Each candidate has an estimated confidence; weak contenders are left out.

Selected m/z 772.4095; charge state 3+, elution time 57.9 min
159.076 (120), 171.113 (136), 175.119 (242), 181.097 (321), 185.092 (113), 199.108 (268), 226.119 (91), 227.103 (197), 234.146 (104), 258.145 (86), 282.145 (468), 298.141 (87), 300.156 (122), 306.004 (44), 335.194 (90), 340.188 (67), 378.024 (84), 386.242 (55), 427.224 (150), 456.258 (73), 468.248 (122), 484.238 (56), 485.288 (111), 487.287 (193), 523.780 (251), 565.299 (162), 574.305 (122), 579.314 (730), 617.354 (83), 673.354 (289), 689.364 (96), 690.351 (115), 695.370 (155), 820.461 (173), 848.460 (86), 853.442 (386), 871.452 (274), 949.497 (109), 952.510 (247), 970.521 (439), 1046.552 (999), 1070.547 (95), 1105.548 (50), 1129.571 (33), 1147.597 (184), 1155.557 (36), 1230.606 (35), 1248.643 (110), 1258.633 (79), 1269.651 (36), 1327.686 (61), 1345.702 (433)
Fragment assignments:
m/z 1046.55: y9
m/z 579.31: y5
m/z 282.15: int(PTT-18)
m/z 970.52: b10
m/z 1345.70: y12
m/z 853.44: b9-18
m/z 181.10: int(TP-18)
m/z 673.35: y12(2+)
m/z 871.45: b9
m/z 199.11: int(TP)
m/z 523.78: y9(2+)
m/z 952.51: b10-18
m/z 227.10: int(PE)
m/z 487.29: b5
m/z 1147.60: y10
m/z 820.46: y7
m/z 565.30: y10-18(2+)
m/z 695.37: b7-18
m/z 427.22: b9-18(2+)
m/z 171.11: int(AV)
m/z 468.25: int(PELQ)
m/z 574.31: y10(2+)
m/z 300.16: int(PTT)
m/z 159.08: b2
m/z 690.35: y6-17
m/z 1248.64: y11
m/z 949.50: y8
m/z 234.15: y2
m/z 689.36: y6-18
m/z 226.12: int(QP)
m/z 335.19: y3
m/z 298.14: int(PEA)
m/z 258.15: b3
m/z 340.19: int(PEL)
m/z 1327.69: y12-18
m/z 484.24: int(PEASV)
m/z 386.24: b4
Best hit: SAVKTPEASVPTTPELQPFTSK (confidence 99%)
PTMs: none
Molecular formula: C103H167N25O35
Calculated monoisotopic mass: 2314.2056 Da
Error: +0.4 ppm
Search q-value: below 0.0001
Order not shown by the fragments: S1-A2, P6-S9, L16-Q17, P18-F19, S21-K22

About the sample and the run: The biological source of the sample is Mus musculus. Peptides were produced with trypsin as the protease. Data were collected with HCD fragmentation on Q Exactive HF-X.